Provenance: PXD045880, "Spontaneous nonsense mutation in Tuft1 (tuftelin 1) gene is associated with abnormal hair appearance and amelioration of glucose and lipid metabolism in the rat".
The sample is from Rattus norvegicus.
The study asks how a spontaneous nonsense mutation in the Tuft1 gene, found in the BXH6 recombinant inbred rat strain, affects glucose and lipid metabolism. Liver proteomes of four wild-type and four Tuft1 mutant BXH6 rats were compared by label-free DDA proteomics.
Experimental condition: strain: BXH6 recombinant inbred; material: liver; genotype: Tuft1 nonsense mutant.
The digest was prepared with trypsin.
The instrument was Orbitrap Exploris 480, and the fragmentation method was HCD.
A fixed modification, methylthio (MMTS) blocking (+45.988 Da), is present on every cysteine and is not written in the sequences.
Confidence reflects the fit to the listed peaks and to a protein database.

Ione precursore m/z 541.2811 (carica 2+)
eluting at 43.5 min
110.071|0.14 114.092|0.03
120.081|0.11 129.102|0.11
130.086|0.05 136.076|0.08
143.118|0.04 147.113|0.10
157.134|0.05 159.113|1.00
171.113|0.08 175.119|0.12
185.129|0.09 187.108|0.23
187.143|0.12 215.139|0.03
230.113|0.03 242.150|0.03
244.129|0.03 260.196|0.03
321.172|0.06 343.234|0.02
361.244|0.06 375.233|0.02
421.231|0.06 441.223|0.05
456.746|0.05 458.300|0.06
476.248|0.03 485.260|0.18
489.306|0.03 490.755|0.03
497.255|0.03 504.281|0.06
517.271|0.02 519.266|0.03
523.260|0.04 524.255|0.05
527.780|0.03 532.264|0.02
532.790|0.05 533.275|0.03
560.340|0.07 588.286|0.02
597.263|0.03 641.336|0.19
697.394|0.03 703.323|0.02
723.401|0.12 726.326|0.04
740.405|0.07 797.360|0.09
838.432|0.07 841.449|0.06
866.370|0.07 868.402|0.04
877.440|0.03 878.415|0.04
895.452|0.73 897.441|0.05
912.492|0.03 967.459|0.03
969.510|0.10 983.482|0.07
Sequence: SVGDYAQTLK
Confidence in the match: 99%
Elemental formula: C47H76N12O17
Monoisotopic mass: 1080.5451 Da
Mass error: +2.3 ppm
Cleavages seen: 8 of 9
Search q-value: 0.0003
Protein match: Transmembrane protein 209 (Tmem209, Q68FR5)
Protein positions: 278-287
Species: Rattus norvegicus
Observed mass: 1080.548 Da
Labelled peaks:
- 129.102: y1-H2O
- 130.086: y1-NH3
- 136.076: imm(Y)
- 147.113: y1
- 159.113: a2
- 187.108: b2
- 187.143: internal TL-CO
- 215.139: internal TL
- 230.113: internal QT
- 244.129: b3
- 260.196: y2
- 343.234: y3-H2O
- 361.244: y3
- 489.306: y4
- 560.340: y5
- 723.401: y6
- 838.432: y7
- 877.440: y8-H2O
- 895.452: y8